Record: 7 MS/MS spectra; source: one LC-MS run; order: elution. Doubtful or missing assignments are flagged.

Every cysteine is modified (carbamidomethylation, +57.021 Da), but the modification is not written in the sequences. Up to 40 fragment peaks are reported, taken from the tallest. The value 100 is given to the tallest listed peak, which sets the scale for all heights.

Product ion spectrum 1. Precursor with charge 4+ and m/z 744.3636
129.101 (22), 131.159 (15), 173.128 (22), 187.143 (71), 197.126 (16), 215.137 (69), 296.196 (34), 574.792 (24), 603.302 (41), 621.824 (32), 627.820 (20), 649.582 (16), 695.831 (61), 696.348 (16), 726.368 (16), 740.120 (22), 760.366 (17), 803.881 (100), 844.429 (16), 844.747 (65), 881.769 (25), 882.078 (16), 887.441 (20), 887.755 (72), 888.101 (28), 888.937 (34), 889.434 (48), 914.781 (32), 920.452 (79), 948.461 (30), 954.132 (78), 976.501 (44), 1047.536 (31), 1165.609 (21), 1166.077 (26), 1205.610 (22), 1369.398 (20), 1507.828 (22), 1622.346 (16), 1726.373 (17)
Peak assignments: y8 at 976.50; y9 +A at 1047.54; y10++ +T at 574.79; y11 +G at 1205.61; y11++ at 603.30; y13++ +GQ at 695.83; y14++ +E at 760.37; y15++ +S at 803.88; y17++ +GI at 888.94; y22++ at 1166.08; y24+++ +NS at 844.75; y25+++ +E at 887.76; b2 +LT at 215.14; y1-H2O at 129.10; b2-H2O at 197.13; b3-H2O at 296.20; a2 at 187.14; prec-NH3++++ at 740.12; y17++ 13C at 889.43
Best hit: LTVENSPKQ[Deamidated]EAGISEGQGTAGEEEEKKK
Confidence in the match: unlikely, 35%
Alternative assignments: LTVENSPKQEAGISEGQGTAGEEEEKKK isolated at M+1 - unlikely, 30%; LTVEN[Deamidated]SPKQEAGISEGQGTAGEEEEKKK - unlikely, 25%; none of these - unlikely, 10%
Neutral mass: 2973.425 Da

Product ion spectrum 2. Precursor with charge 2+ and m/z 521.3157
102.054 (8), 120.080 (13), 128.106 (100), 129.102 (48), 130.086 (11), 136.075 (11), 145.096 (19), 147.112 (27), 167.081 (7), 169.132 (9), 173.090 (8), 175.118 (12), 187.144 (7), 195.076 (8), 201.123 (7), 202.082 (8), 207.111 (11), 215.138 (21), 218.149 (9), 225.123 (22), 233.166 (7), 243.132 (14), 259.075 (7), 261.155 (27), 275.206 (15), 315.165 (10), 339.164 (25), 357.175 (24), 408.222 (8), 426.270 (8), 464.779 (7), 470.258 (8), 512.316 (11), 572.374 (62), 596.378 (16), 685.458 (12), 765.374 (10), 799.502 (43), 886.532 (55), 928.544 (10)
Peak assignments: y1 +K at 147.11; y2 +K at 275.21; y5 +PTV at 572.37; y6 +L at 685.46; y7 +N at 799.50; y8 +S at 886.53; b2 +[Acetyl]-IS at 243.13; b3 +N at 357.18; b4 +L at 470.26; y1-H2O at 129.10; y1-NH3 at 130.09; b2-H2O at 225.12; b3-H2O at 339.16; a1 at 128.11; a2 at 215.14; prec-H2O++ at 512.32; internal TV at 201.12; internal SN at 202.08; internal SNL at 315.17; internal PTVK at 426.27
Best hit: [Acetyl]-ISNLPTVKK
Confidence in the match: confident, 99%
Chemical formula: C47H84N12O14; Precursor error: -5.9 ppm; Neutral mass: 1040.617 Da

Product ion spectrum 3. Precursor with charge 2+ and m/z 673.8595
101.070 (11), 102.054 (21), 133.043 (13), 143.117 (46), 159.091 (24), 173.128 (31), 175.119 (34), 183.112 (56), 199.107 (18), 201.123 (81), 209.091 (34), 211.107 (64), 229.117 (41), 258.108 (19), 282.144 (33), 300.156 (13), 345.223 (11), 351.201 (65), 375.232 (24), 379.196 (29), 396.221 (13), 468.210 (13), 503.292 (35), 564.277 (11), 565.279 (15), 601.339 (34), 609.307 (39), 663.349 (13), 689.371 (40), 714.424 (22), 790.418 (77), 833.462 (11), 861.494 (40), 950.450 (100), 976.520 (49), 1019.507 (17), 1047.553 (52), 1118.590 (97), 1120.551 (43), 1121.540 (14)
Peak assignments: y1 +R at 175.12; y3 +GI at 345.22; y5 +QQ at 601.34; y6 +I at 714.42; y7 +F at 861.49; y8 +D at 976.52; y9 +A at 1047.55; y10 +A at 1118.59; b2 +[Acetyl]-SV at 229.12; b3 +A at 300.16; b2-H2O at 211.11; b3-H2O at 282.14; b5-H2O at 468.21; a1 at 102.05; a2 at 201.12; internal AAD at 258.11; imm. Q at 101.07
Best hit: [Acetyl]-SVAADFIQQGIR
Confidence in the match: probable, 90%
Chemical formula: C59H95N17O19; Precursor error: +4.0 ppm; Neutral mass: 1345.704 Da

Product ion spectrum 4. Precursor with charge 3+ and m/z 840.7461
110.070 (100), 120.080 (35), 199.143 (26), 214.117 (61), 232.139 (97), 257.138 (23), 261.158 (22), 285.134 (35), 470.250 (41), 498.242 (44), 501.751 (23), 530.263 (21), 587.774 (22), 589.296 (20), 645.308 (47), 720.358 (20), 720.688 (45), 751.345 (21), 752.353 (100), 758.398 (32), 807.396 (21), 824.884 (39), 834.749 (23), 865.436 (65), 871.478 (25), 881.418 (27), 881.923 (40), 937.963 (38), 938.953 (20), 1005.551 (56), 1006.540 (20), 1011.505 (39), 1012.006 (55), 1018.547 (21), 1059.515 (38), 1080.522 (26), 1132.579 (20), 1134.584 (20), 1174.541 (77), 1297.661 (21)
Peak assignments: y2 +GR at 232.14; y5 +ELD at 589.30; y6 +Y at 752.35; y7 +L at 865.44; y8++ +H at 501.75; y9 +G at 1059.52; y9++ at 530.26; y10 +D at 1174.54; y10++ at 587.77; y13++ +NNV at 751.35; y14++ +F at 824.88; y15++ +L at 881.42; y16++ +I at 937.96; y17++ +F at 1011.51; y18+++ +H at 720.36; y20+++ +NF at 807.40; b2 +VN at 214.12; b4 +FH at 498.24; b5 +F at 645.31; b6 +I at 758.40; b7 +L at 871.48; b8 +F at 1018.55; b9 +N at 1132.58; a4 at 470.25; internal FH-CO at 257.14; internal FI at 261.16; internal FH at 285.13; imm. H at 110.07; imm. F at 120.08; y18+++ 13C at 720.69; y15++ 13C at 881.92; y17++ 13C at 1012.01
Best hit: VNFHFILFNNVDGHLYELDGR isolated at M+1
Confidence in the match: probable, 90%
Chemical formula: C117H167N31O32; Neutral mass: 2519.216 Da (M+1 peak)

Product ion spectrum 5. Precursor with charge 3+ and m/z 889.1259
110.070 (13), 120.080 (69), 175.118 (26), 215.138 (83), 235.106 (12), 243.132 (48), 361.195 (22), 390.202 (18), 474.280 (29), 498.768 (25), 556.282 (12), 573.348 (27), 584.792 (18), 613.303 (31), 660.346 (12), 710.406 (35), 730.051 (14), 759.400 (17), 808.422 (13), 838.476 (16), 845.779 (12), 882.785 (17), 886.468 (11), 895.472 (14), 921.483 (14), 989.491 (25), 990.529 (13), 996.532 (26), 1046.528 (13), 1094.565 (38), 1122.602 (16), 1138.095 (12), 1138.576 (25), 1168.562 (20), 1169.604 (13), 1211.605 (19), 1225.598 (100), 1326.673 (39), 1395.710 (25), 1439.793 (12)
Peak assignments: y1 +R at 175.12; y2 +W at 361.20; y3 +L at 474.28; y4 +V at 573.35; y5 +H at 710.41; y8 +GTQ at 996.53; y8++ at 498.77; y9++ +D at 556.28; y10++ +G at 584.79; y11 +G at 1225.60; y11++ at 613.30; y13 +GI at 1395.71; y18++ at 989.49; y20++ +PL at 1094.57; y21++ +S at 1138.10; y22++ +F at 1211.61; y23+++ +L at 845.78; b2 +EL at 243.13; b3 +F at 390.20; b8 at 895.47; b12 at 1326.67; b9-H2O at 990.53; a2 at 215.14; prec-H2O+++ at 882.79; internal FS at 235.11; imm. H at 110.07; imm. F at 120.08
Best hit: ELFSPLHALNFGIGGDGTQHVLWR isolated at M+1
Confidence in the match: probable, 90%
Chemical formula: C123H182N34O33; Neutral mass: 2664.356 Da (M+1 peak)

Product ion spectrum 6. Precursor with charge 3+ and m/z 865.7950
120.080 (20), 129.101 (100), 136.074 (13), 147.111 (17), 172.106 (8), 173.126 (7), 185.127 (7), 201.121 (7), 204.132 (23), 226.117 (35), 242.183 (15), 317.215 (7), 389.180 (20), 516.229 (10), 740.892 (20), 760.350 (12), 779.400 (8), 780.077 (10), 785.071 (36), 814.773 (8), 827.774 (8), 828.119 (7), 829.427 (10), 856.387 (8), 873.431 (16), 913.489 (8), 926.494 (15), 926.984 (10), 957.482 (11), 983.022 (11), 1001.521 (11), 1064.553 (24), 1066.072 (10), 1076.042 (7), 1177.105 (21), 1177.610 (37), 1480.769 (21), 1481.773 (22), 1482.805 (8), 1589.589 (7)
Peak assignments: y1 +K at 147.11; y2 +G at 204.13; y3 +L at 317.22; y7 at 829.43; y8 +Q at 957.48; y13 at 1480.77; y13++ at 740.89; y16++ +EEL at 926.49; y17++ +L at 983.02; y18++ +Y at 1064.55; y20++ +PQ at 1177.11; y20+++ at 785.07; y21+++ +K at 827.77; b2 +LK at 242.18; b8 at 1001.52; b18++ at 1066.07; y1-H2O at 129.10; internal PQY at 389.18; imm. F at 120.08; imm. Y at 136.07; y20++ 13C at 1177.61; y13 13C at 1481.77
Best hit: LKPQYLEELPGQLKQFSMFLGK isolated at M+1
Confidence in the match: probable, 85%
Alternative assignments: LKPQ[Deamidated]YLEELPGQLKQFSMFLGK - unlikely, 5%
Chemical formula: C122H192N28O32S; Neutral mass: 2594.363 Da (M+1 peak)

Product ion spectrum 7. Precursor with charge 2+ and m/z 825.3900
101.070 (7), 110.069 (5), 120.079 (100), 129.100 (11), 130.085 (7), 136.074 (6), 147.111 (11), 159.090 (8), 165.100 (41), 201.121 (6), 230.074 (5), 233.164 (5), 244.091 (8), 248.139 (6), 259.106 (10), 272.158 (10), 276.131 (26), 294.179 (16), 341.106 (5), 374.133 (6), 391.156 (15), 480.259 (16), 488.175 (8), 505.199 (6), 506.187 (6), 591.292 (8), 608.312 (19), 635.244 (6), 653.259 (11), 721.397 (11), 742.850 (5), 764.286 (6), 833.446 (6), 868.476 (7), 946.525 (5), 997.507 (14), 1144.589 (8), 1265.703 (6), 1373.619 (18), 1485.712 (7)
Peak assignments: y1 +K at 147.11; y2 +F at 294.18; y3 +W at 480.26; y4 +Q at 608.31; y5 +I at 721.40; y6 +F at 868.48; y7 +E at 997.51; y8 +F at 1144.59; y10 +DN at 1373.62; b2 +FQ at 276.13; b3 +D at 391.16; b4 +N at 505.20; y1-H2O at 129.10; y1-NH3 at 130.09; y4-NH3 at 591.29; y11-NH3++ at 742.85; b2-NH3 at 259.11; b3-NH3 at 374.13; b4-NH3 at 488.18; b5-NH3 at 635.24; b6-NH3 at 764.29; a2 at 248.14; internal DN at 230.07; internal QD at 244.09; internal DNFE at 506.19; imm. Q at 101.07; imm. F at 120.08; imm. W at 159.09
Best hit: FQDNFEFIQWFK isolated at M+1
Confidence in the match: probable, 90%
Chemical formula: C82H105N17O20; Neutral mass: 1648.765 Da (M+1 peak)

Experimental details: Sample origin: Homo sapiens. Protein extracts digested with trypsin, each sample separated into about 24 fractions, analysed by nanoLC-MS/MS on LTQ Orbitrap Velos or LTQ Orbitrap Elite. Proteins were cut into peptides with trypsin. Fragmentation used: HCD.